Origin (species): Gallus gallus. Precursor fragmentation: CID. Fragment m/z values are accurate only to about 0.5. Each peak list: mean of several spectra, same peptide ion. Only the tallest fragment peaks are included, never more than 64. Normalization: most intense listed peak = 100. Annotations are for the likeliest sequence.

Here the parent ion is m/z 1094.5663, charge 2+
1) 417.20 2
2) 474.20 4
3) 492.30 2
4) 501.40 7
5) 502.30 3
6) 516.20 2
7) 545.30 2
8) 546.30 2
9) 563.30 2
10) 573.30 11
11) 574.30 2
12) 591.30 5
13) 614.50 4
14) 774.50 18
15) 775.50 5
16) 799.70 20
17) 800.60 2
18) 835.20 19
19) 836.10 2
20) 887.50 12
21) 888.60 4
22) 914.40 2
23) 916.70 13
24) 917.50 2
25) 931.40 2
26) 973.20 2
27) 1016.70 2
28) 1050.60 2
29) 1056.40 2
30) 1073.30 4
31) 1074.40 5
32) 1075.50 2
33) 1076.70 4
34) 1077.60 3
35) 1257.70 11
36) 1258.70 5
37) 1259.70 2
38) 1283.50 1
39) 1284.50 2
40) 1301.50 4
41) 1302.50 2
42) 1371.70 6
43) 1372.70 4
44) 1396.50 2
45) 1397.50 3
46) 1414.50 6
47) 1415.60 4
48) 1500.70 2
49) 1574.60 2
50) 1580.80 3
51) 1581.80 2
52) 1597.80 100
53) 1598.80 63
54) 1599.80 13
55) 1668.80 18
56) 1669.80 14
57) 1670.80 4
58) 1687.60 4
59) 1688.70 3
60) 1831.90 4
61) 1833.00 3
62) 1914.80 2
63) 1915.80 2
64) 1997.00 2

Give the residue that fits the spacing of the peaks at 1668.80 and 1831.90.
Difference 163.10, in line with tyrosine (Y) (residue mass 163.06).

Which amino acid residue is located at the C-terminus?
R, that is, arginine.

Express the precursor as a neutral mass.
Using (m/z − 1.00728) × 2, the mass is 2187.118 Da.

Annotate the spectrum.
y4 (501.40) | y5 (614.50) | y6 (774.50) | y7 (887.50) | y10 (1257.70) | y11 (1371.70) | y13 (1597.80) | y13^2+ (799.70) | y14 (1668.80) | y14^2+ (835.20) | y15 (1831.90) | y15^2+ (916.70) | y16^2+ (973.20) | b6 (591.30) | b9 (931.40) | b12 (1301.50) | b14 (1574.60) | b17 (1914.80) | y13-NH3 (1580.80) | b6-H2O (573.30) | b9-NH3 (914.40) | b10-NH3 (1074.40) | b12-H2O (1283.50) | b12-NH3 (1284.50) | b18-NH3 (1997.00) | a5 (492.30) | a6 (563.30) | y6 iso1 (775.50) | y7 iso1 (888.60) | b10-NH3 iso1 (1075.50) | y10 iso1 (1258.70) | b12 iso1 (1302.50) | y11 iso1 (1372.70) | y13-NH3 iso1 (1581.80) | y13 iso1 (1598.80) | y15 iso1 (1833.00) | b17 iso1 (1915.80)

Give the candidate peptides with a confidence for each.
VGSIYAPENC(cam)PILC(cam)INLVR
Conf.: very strong, 99%
Not ruled out: none

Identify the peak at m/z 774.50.
The signal at m/z 774.50 corresponds to y6, namely the last 6 residues (CINLVR), charge 1+.

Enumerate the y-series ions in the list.
y4, y5, y6, y7, y10, y11, y13, y14, y15 and y16.

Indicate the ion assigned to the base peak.
m/z 1597.80 is assigned as y13, that is, the last 13 residues (PENCPILCINLVR), charge 1+.